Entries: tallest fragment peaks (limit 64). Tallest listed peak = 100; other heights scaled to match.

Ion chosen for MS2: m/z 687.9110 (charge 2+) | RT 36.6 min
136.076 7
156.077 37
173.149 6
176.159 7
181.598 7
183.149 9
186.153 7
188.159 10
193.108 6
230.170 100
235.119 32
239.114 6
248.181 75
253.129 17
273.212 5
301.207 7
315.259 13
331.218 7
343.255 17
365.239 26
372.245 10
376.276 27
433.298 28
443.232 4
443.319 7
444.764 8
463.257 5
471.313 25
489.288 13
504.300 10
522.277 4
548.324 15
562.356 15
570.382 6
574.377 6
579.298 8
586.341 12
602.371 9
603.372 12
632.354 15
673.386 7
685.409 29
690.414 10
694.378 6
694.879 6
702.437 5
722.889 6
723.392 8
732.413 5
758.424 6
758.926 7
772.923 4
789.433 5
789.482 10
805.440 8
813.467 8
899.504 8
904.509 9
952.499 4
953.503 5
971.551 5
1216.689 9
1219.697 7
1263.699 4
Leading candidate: (+229.16)-LQVDQWK(+229.16)
Estimated probability: 99%
PTMs: a TMT 6/10/11-plex tag on the N-terminus and a TMT 6/10/11-plex tag on K7
Chemical formula: C58[13C]8H105N13[15N]2O16
Theoretical neutral mass: 1373.8073 Da
Identified fragments:
136.076 7 ?
156.077 37 ?
173.149 6 ?
176.159 7 ?
181.598 7 ?
183.149 9 ?
186.153 7 ?
188.159 10 ?
193.108 6 ?
230.170 100 whole tag
235.119 32 ?
239.114 6 ?
248.181 75 ?
253.129 17 ?
273.212 5 ?
301.207 7 ?
315.259 13 a1
331.218 7 ?
343.255 17 b1
365.239 26 ?
372.245 10 ?
376.276 27 y1
433.298 28 ?
443.232 4 ?
443.319 7 a2
444.764 8 ?
463.257 5 ?
471.313 25 b2
489.288 13 ?
504.300 10 ?
522.277 4 ?
548.324 15 ?
562.356 15 y2
570.382 6 b3
574.377 6 ?
579.298 8 ?
586.341 12 ?
602.371 9 ?
603.372 12 ?
632.354 15 ?
673.386 7 y3-NH3
685.409 29 b4
690.414 10 y3
694.378 6 ?
694.879 6 ?
702.437 5 ?
722.889 6 ?
723.392 8 ?
732.413 5 ?
758.424 6 ?
758.926 7 ?
772.923 4 ?
789.433 5 ?
789.482 10 ?
805.440 8 y4
813.467 8 b5
899.504 8 ?
904.509 9 y5
952.499 4 ?
953.503 5 ?
971.551 5 ?
1216.689 9 ?
1219.697 7 ?
1263.699 4 ?

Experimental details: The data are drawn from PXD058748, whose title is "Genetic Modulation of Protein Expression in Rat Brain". The sample comes from Rattus norvegicus. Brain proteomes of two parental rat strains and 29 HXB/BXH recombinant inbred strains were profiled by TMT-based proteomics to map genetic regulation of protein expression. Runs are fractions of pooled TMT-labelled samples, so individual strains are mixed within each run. Conditions of this sample: material: whole brain. Proteolytic enzyme: trypsin. Instrument: Orbitrap Fusion; fragmentation: HCD.